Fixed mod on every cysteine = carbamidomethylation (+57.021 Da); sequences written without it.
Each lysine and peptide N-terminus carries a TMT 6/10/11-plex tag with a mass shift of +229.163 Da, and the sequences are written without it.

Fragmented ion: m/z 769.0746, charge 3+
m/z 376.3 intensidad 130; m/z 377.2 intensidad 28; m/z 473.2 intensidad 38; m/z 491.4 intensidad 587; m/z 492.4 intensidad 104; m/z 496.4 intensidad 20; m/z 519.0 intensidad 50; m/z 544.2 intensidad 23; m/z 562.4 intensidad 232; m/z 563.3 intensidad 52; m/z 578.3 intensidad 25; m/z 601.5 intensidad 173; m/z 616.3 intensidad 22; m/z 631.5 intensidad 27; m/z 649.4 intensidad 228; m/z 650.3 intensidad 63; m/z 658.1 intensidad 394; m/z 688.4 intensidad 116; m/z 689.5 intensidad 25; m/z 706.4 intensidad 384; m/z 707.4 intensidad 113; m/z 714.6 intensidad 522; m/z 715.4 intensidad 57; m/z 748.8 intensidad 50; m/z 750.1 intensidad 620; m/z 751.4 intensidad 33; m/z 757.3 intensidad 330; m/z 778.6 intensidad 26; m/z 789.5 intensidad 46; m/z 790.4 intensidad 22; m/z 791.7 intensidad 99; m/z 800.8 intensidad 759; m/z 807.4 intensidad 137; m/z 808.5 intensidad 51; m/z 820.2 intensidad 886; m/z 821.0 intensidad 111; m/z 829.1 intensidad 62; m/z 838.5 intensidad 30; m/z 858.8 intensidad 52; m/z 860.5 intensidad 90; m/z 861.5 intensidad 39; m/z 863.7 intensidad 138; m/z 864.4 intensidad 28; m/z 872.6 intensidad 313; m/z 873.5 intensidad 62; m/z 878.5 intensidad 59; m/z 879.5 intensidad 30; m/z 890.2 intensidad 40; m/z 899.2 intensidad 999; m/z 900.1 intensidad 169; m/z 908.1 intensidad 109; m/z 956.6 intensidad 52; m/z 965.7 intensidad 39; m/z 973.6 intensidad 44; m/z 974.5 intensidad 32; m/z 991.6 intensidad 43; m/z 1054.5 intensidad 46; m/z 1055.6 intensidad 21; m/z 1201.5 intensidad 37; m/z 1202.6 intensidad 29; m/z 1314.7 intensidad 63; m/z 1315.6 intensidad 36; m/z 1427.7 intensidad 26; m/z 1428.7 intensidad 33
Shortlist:
  SFNPYSEFILATGSADK, 99%
Modifications: only the fixed ones
Chemical formula: C100[13C]8H163N21[15N]2O32
Precursor mass error: -1.0 ppm
Explained intensity: 87%
Observed mass: 2304.202 Da
Stretches of unproven order: S1-N3, P4-Y5, S6-E7
Annotation:
899.2,b(15)-H2O²⁺
820.2,b(13)-H2O²⁺
800.8,b(12)²⁺
750.1,b(11)²⁺
491.4,y(2)
714.6,b(10)²⁺
658.1,b(9)²⁺
706.4,y(5)
872.6,b(14)²⁺
562.4,y(3)
649.4,y(4)
601.5,b(8)²⁺
863.7,b(14)-H2O²⁺
807.4,y(6)
376.3,y(1)
688.4,y(5)-H2O
707.4,y(5) isotope
908.1,b(15)²⁺
492.4,y(2) isotope
791.7,b(12)-H2O²⁺
860.5,y(7)-H2O
1314.7,b(9)
650.3,y(4) isotope
829.1,b(13)²⁺
878.5,y(7)
563.3,y(3) isotope
808.5,y(6) isotope
789.5,y(6)-H2O
1054.5,b(7)
973.6,y(8)-H2O
991.6,y(8)
965.7,b(16)²⁺
473.2,y(2)-H2O
1201.5,b(8)
1315.6,b(9) isotope
974.5,y(8)-H2O isotope
838.5,b(5)
879.5,y(7) isotope
1202.6,b(8) isotope
377.2,y(1) isotope
1427.7,b(10)
578.3,b(3)
689.5,y(5)-H2O isotope
790.4,y(6)-H2O isotope
1055.6,b(7) isotope
496.4,y(8)²⁺

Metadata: The sample was sourced from Homo sapiens. Recorded for this sample: fraction: 18. Digestion was done with trypsin. Data were collected with CID fragmentation on Orbitrap Fusion Lumos. Fragment tolerance: 0.5 m/z.